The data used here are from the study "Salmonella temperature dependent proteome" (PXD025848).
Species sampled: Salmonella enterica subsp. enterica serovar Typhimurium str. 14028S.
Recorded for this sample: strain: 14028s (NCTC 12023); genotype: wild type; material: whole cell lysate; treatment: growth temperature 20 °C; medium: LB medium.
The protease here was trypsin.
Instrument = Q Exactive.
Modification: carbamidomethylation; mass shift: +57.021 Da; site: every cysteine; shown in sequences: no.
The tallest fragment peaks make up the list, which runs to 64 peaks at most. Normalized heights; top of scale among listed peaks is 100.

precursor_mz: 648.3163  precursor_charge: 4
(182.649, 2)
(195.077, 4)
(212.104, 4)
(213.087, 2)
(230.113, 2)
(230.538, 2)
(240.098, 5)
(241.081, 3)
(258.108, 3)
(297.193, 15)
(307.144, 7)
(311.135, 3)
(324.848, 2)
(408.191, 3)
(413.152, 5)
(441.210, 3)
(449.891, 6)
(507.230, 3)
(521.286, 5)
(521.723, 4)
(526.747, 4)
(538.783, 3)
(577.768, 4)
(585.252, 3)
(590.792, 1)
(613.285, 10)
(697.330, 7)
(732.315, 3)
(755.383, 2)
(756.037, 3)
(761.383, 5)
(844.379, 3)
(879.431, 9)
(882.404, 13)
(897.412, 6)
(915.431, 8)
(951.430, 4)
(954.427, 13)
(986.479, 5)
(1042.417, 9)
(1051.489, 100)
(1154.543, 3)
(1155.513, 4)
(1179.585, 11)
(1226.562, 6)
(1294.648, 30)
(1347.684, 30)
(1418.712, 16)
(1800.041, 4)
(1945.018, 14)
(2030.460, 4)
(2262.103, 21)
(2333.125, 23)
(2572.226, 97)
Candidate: QEAPSRTECIAPAKPGGGFDLTCK
ID confidence: good
PTMs: only the fixed ones | Molecular formula: C109H176N32O37S2 | Precursor error: +1.7 ppm | Explained intensity: 59% | Cleavages seen: 10 of 23 | Termini: one end was not made by the enzyme | Order taken from the database: Q1-E2, P4-I10, P12-A13, G17-L21, C23-K24
Peaks accounted for: 212.104 (internal-PGG), 230.113 (a2), 240.098 (b2-H2O), 241.081 (b2-NH3), 258.108 (b2), 297.193 (internal-PAK), 307.144 (y2), 311.135 (b3-H2O), 408.191 (y3), 441.210 (b8-H2O 2+), 449.891 (y13 3+), 521.723 (b9-NH3 2+), 577.768 (b10-H2O 2+), 613.285 (b11-H2O 2+), 697.330 (b13-H2O 2+), 761.383 (b14-H2O 2+), 882.404 (b8-NH3), 897.412 (y8), 954.427 (y9), 1042.417 (b9-NH3), 1051.489 (y10), 1155.513 (b10-NH3), 1179.585 (y11), 1347.684 (y13), 1418.712 (y14), 2262.103 (y21), 2333.125 (y22)